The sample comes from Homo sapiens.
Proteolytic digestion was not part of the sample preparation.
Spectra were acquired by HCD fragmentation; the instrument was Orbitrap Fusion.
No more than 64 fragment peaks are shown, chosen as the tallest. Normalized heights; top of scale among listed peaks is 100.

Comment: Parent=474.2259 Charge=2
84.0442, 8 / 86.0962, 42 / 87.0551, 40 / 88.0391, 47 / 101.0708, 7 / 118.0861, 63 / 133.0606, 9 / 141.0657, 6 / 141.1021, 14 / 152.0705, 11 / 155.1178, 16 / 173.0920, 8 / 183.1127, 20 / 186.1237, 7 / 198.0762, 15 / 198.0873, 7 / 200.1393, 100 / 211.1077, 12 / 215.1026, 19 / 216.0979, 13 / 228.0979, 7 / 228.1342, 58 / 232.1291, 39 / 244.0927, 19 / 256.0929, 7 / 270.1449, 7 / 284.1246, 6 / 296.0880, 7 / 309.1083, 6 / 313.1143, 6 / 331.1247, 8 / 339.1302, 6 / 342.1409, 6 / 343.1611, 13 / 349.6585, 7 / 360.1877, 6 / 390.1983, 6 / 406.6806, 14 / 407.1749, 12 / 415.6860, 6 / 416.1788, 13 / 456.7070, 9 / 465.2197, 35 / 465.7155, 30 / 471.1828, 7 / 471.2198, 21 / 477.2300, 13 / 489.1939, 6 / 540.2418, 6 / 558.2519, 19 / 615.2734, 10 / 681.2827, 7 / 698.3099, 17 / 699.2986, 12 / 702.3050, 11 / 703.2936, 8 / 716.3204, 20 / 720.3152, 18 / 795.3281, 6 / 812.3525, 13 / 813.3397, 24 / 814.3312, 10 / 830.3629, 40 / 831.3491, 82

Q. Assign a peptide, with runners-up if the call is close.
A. NLDQSGTNV, probability 99%

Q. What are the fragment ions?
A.
84.0442 → imm(Q-17)
86.0962 → imm(L/I)
87.0551 → a1
88.0391 → imm(D)
101.0708 → imm(Q)
118.0861 → y1
198.0873 → internal QS-18
200.1393 → a2
211.1077 → b2-17
215.1026 → y2-17
216.0979 → internal QS
228.1342 → b2
232.1291 → y2
244.0927 → internal DQ
313.1143 → internal DQS-18
331.1247 → internal DQS
343.1611 → b3
390.1983 → y4
465.2197 → parent-18^2
465.7155 → parent-17^2
471.2198 → b4
477.2300 → y5
540.2418 → b5-18
558.2519 → b5
615.2734 → b6
698.3099 → b7-18
699.2986 → b7-17
702.3050 → y7-18
703.2936 → y7-17
716.3204 → b7
720.3152 → y7
812.3525 → b8-18
813.3397 → b8-17
830.3629 → b8

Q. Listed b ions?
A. b2, b3, b4, b5, b6, b7 and b8.

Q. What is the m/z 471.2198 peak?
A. The ion b4 accounts for m/z 471.2198: the first 4 residues (NLDQ), charge 1+.

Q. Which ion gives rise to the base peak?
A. For m/z 200.1393, the assignment is a2: the first 2 residues (NL), charge 1+, minus CO.

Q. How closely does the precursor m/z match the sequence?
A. m/z calculated: 474.2251. Resulting error: +1.7 ppm.